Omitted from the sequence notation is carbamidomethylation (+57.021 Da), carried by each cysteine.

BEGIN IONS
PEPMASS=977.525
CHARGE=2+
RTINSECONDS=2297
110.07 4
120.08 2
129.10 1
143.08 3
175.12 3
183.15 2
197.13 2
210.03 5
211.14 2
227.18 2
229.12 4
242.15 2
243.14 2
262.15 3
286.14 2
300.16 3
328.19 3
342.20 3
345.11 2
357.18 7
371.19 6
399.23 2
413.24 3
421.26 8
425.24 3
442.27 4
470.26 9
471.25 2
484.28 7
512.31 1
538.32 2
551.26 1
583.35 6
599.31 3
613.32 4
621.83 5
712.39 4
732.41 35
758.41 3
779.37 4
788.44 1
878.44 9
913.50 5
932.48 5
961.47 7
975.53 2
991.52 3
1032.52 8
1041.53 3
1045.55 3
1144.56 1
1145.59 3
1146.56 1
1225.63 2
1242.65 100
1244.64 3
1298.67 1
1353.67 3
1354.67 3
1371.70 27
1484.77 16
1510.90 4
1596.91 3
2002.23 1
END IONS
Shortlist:
  AAVDLLEPLANDPVDFVR (prob. 90%)
Modified residues: none
Intensity explained: 74%
Bonds covered: 12 of 17
Order not shown by the fragments: N11-D12, P13-D15, F16-V17
Peak annotations: 175.12 y1+, 421.26 y3+, 732.41 y6+, 961.47 y8+, 1032.52 y9+, 1145.59 y10+, 1242.65 y11+, 621.83 y11++, 1371.70 y12+, 1484.77 y13+, 143.08 b2+, 242.15 b3+, 357.18 b4+, 470.26 b5+, 583.35 b6+, 712.39 b7+, 1225.63 y11-NH3+, 613.32 y11-NH3++, 1353.67 y12-H2O+, 1354.67 y12-NH3+, 442.27 a5+, 183.15 int(PL-CO), 197.13 int(PV), 211.14 int(PL), 227.18 int(LL), 229.12 int(DL), 243.14 int(LE), 286.14 int(AVD), 328.19 int(VDL), 342.20 int(DLL), 399.23 int(AVDL), 120.08 Imm-F

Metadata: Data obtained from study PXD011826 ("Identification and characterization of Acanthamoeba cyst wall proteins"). The sample was prepared from Acanthamoeba castellanii str. Neff. Sample conditions: strain: Neff; material: purified mature cyst walls. Protease for the digest: trypsin.